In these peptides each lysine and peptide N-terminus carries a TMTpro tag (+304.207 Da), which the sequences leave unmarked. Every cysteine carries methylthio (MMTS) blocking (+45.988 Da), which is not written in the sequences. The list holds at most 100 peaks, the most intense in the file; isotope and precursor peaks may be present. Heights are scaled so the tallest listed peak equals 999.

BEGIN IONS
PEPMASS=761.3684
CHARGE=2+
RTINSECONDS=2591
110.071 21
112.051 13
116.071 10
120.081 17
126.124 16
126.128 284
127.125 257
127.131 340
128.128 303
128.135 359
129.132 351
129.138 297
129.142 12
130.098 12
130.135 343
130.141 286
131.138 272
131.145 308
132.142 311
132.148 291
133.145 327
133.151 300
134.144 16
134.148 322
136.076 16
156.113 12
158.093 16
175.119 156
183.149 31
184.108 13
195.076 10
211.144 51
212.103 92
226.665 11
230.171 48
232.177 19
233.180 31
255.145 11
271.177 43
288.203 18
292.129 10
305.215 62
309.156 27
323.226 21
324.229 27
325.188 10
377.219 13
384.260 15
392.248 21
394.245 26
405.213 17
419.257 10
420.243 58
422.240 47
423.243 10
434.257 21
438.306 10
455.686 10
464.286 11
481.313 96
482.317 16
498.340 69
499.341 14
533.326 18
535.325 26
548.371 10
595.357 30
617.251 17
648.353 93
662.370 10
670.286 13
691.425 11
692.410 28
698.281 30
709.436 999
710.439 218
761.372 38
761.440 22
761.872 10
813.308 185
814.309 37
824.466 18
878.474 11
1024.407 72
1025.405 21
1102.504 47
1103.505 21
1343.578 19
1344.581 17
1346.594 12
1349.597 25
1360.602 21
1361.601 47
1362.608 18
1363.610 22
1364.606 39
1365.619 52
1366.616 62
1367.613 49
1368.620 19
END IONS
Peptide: DCEDPNPLIR (99%)
Mods: only the fixed ones
Molecular formula: C57[13C]7H105N15[15N]2O21S2
Calculated mass: 1520.7288 Da
Precursor error: -4.3 ppm
Intensity explained: 89%
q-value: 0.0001
Residues the ladder does not order: C2-E3, P5-N6, P7-L8
Peak annotations:
- reporter ion, 126.124
- reporter ion, 126.128
- reporter ion, 127.125
- reporter ion, 127.131
- reporter ion, 128.128
- reporter ion, 128.135
- reporter ion, 129.132
- reporter ion, 129.138
- reporter ion, 129.142
- reporter ion, 130.135
- reporter ion, 130.141
- reporter ion, 131.138
- reporter ion, 131.145
- reporter ion, 132.142
- reporter ion, 132.148
- reporter ion, 133.145
- reporter ion, 133.151
- reporter ion, 134.144
- reporter ion, 134.148
- y1-NH3, 158.093
- y1, 175.119
- int(PL-CO), 183.149
- int(PN-CO), 184.108
- int(PL), 211.144
- int(PN), 212.103
- y2-NH3, 271.177
- y2, 288.203
- whole tag, 305.215
- int(PNP), 309.156
- int(PLI), 324.229
- int(NPL), 325.188
- y3-NH3, 384.260
- a1, 392.248
- b1, 420.243
- int(PNPL), 422.240
- int(PNPL) isotope, 423.243
- y4-NH3, 481.313
- y4-NH3 isotope, 482.317
- y4, 498.340
- y4 isotope, 499.341
- int(PNPLI), 535.325
- y5-NH3, 595.357
- a3, 670.286
- y6-NH3, 692.410
- b3, 698.281
- y6, 709.436
- y6 isotope, 710.439
- precursor++, 761.372
- precursor++ isotope, 761.872
- b4, 813.308
- b4 isotope, 814.309
- y7, 824.466
- b6, 1024.407
- b6 isotope, 1025.405
- y9, 1102.504
- y9 isotope, 1103.505

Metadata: In terms of species, the sample is from Homo sapiens. Recorded for this sample: strain: LNCaP; material: nuclear lysate. The protease here was trypsin. The measurements used Orbitrap Exploris 480 as the mass spectrometer and HCD for fragmentation.